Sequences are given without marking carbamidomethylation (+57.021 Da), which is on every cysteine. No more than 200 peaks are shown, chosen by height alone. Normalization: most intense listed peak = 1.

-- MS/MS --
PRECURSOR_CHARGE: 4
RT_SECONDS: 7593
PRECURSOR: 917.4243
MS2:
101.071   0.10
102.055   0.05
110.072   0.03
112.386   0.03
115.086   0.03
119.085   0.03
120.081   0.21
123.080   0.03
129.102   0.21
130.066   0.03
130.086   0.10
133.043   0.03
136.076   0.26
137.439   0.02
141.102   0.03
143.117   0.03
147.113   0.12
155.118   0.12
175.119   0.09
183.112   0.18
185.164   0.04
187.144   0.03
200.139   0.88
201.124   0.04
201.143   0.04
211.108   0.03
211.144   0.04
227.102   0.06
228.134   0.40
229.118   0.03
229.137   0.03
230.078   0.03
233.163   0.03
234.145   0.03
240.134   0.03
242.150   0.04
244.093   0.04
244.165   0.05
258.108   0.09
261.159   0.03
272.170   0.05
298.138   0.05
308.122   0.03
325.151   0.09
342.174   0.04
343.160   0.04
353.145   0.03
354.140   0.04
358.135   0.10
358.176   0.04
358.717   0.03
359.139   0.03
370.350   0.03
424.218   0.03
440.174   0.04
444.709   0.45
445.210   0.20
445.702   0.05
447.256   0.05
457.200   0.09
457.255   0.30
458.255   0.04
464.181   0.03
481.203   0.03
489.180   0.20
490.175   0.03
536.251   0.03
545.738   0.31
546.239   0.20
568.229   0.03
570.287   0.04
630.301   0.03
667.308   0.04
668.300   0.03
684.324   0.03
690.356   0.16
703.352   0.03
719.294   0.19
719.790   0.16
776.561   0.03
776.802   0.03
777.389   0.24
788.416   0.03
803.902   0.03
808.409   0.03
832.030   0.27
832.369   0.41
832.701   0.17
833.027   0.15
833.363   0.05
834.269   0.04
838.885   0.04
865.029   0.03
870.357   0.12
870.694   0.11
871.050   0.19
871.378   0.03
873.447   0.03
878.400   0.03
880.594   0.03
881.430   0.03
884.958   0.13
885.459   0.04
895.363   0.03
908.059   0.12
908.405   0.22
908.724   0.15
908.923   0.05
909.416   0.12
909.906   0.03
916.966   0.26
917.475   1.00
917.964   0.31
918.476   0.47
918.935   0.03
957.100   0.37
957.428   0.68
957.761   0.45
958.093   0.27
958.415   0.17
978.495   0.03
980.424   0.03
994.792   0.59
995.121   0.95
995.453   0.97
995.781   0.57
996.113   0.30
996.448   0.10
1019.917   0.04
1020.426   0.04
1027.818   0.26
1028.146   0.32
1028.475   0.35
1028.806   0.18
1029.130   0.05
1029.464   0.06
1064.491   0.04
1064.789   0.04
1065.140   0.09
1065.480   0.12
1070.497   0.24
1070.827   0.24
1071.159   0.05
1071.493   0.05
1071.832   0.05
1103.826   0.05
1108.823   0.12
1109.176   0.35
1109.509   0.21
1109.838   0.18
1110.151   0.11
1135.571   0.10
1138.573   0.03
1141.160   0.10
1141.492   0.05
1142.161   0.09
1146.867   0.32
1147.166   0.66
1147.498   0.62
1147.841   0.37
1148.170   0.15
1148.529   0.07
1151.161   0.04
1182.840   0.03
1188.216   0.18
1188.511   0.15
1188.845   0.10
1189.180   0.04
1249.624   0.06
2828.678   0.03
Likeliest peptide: NLNDQVLFIDQGNRPLFEDMTDSDCRDNAPR via the M+1 peak
Estimated probability: 0.75
Other possibilities: NLNDQ(deam)VLFIDQGNRPLFEDMTDSDCRDNAPR (confidence 0.05)
Observed mass: 3665.668 Da (M+1 peak)
Annotation, assuming the first:
imm. Q 101.071
imm. E 102.055
imm. F 120.081
imm. C(cam) 133.043
y1+ 175.119
a2+ 200.139
int. ID-CO 201.124
a2+ isotope 201.143
b2-NH3+ 211.108
int. PL 211.144
b2+ 228.134
int. ID 229.118
b2+ isotope 229.137
int. ND 230.078
int. LF-CO 233.163
int. DQ 244.093
int. LF 261.159
y2+ 272.170
b3-NH3+ 325.151
b3+ 342.174
int. LND 343.160
int. NDQ 358.135
int. NDQ isotope 359.139
b4-NH3+ 440.174
y7++ 444.709
y7++ isotope 445.210
b4+ 457.200
y4+ 457.255
y4+ isotope 458.255
y9++ 545.738
y9++ isotope 546.239
b5-NH3+ 568.229
b6-NH3+ 667.308
b6+ 684.324
y12++ 719.294
y12++ isotope 719.790
y13++ 776.802
y21+++ 832.030
y21+++ isotope 832.369
y21+++ 2nd isotope 832.701
y22+++ 870.357
y22+++ isotope 870.694
y23+++ 908.059
y24+++ 957.100
y24+++ isotope 957.428
y24+++ 2nd isotope 957.761
y24+++ 3rd isotope 958.093
y25+++ 994.792
y25+++ isotope 995.121
y25+++ 2nd isotope 995.453
y25+++ 3rd isotope 995.781
y17++ 1019.917
y17++ isotope 1020.426
y26+++ 1027.818
y26+++ isotope 1028.146
y26+++ 2nd isotope 1028.475
y26+++ 3rd isotope 1028.806
b27+++ 1070.497
b27+++ isotope 1070.827
b27+++ 2nd isotope 1071.159
b27+++ 3rd isotope 1071.493
y28+++ 1108.823
y29+++ 1146.867

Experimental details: Organism: Homo sapiens. Sample conditions: strain: primary erythroid progenitor (CFU-E) cells; material: whole cell lysate; clinical group: healthy donor; treatment: unstimulated, growth factor deprived; method: label-free LC-MS/MS, Q Exactive. Peptides were generated by digestion with trypsin. For these spectra the fragmentation method was HCD.